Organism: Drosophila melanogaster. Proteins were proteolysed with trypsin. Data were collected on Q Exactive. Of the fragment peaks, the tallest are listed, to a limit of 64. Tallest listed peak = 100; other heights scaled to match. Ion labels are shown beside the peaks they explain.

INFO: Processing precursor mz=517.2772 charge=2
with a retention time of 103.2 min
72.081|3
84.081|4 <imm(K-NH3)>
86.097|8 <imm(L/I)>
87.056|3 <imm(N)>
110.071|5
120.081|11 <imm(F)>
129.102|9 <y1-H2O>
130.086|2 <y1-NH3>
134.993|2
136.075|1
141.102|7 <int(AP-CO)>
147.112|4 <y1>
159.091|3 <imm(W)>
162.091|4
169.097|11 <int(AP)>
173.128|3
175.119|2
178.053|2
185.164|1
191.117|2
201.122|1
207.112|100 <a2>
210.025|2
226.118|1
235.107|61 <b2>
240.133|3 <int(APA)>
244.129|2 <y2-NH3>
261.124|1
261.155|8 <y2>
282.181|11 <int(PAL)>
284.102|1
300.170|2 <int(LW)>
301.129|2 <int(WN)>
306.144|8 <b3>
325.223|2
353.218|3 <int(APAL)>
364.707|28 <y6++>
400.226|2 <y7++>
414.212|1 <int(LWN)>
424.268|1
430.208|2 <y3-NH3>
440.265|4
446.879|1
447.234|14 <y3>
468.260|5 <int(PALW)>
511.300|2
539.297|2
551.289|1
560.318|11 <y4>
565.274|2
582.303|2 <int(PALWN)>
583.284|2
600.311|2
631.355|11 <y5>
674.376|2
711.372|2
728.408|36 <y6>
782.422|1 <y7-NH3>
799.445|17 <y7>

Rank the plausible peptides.
SFAPALWNK
Posterior probability: 99%
Also possible: n/a

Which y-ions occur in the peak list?
y1, y2, y3, y4, y5, y6 and y7.

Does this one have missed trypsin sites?
No, none.

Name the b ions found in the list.
b2 and b3.